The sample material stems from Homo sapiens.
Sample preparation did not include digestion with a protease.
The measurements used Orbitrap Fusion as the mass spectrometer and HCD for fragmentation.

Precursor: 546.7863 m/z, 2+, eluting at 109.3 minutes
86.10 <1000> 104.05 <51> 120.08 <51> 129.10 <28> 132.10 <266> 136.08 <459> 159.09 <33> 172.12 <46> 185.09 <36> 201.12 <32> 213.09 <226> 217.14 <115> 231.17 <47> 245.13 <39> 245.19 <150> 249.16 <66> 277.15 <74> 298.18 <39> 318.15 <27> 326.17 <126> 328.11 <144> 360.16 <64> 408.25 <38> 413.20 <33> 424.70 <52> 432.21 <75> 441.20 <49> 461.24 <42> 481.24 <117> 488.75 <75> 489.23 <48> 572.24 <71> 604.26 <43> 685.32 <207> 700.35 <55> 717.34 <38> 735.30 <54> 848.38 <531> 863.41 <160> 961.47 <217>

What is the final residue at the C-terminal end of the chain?
L/I, leucine or isoleucine.

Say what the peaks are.
y1	132.10
y2	245.19
y3	408.25
b2	245.13
b3	360.16
b5	572.24
b6	685.32
b7	848.38
b8	961.47
a2	217.14
internal DP-CO	185.09
internal DP	213.09
internal IY-CO	249.16
internal IY	277.15
internal IDP	326.17
internal DPD	328.11
internal IDPD	441.20
internal PDIY	489.23
imm(L/I)	86.10
imm(M)	104.05
imm(Y)	136.08

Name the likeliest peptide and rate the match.
MIDPDIYLL, firm